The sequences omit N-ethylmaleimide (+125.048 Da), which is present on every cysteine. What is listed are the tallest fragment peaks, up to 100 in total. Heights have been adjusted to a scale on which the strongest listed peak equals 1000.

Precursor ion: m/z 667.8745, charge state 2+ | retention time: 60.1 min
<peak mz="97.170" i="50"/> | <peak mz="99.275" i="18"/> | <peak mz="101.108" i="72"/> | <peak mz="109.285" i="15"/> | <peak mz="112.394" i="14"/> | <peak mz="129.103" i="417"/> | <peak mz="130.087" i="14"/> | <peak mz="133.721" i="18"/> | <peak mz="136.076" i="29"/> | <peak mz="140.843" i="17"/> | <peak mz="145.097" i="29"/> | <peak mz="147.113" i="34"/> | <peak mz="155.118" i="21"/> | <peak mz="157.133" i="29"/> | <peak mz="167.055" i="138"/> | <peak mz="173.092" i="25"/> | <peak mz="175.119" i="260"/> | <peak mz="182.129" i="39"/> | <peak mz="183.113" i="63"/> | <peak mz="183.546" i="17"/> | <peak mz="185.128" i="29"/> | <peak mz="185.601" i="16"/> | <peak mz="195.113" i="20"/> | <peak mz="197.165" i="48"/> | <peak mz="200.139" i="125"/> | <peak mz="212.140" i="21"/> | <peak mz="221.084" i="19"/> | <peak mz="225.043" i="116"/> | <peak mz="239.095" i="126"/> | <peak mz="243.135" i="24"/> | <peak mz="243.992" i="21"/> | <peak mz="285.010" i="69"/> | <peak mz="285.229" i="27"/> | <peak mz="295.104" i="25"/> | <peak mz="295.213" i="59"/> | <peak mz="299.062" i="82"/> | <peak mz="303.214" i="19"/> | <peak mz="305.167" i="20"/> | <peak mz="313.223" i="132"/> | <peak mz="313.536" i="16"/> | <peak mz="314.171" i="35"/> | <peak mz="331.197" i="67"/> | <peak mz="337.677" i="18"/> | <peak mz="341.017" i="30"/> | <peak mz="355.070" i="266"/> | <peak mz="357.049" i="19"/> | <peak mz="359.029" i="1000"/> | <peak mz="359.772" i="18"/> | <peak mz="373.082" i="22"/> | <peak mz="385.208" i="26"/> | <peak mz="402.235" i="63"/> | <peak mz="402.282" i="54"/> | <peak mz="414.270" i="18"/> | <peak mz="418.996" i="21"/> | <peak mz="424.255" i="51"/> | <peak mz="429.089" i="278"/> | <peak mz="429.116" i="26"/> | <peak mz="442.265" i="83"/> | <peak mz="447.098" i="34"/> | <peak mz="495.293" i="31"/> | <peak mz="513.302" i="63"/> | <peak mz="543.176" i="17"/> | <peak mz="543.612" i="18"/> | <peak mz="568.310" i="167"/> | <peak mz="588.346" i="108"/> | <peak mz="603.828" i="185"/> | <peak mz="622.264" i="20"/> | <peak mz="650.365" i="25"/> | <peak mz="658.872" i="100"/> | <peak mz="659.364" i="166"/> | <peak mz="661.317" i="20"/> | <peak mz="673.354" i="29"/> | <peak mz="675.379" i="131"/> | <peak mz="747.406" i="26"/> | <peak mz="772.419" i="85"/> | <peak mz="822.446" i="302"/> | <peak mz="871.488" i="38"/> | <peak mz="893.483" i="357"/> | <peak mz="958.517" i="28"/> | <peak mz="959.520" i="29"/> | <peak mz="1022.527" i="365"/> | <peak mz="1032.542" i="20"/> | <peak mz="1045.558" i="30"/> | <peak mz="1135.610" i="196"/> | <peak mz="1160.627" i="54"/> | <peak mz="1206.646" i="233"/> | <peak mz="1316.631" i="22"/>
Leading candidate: KAIEAFSGEVKR
Confidence: 0.99
Mods: none
Precursor error: -0.7 ppm
Share of listed intensity explained: 50%
Cleavages seen: 10 of 11
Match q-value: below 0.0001
Identified fragments:
mz,ion
1022.527,y9
893.483,y8
822.446,y7
175.119,y1
1206.646,y11
1135.610,y10
603.828,y11++
568.310,y10++
659.364,precursor-NH3++
313.223,b3
675.379,y6
200.139,b2
588.346,y5
658.872,precursor-H2O++
442.265,b4
101.108,a1
513.302,b5
183.113,b2-NH3
295.213,b3-H2O
1160.627,b11
402.282,y3
424.255,b4-H2O
182.129,b2-H2O
314.171,internal AIE
495.293,b5-H2O
157.133,internal AI-CO
185.128,internal AI
285.229,a3
747.406,b7
385.208,internal AIEA
243.135,internal IE
1032.542,b10
303.214,y2
414.270,a4

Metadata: In terms of species, the sample is from Drosophila melanogaster. Experimental condition: strain: S2R+; material: cells; genotype: control knockdown (lacZ dsRNA). The digest was prepared with trypsin. MS instrument: Q Exactive Plus | fragmentation: HCD.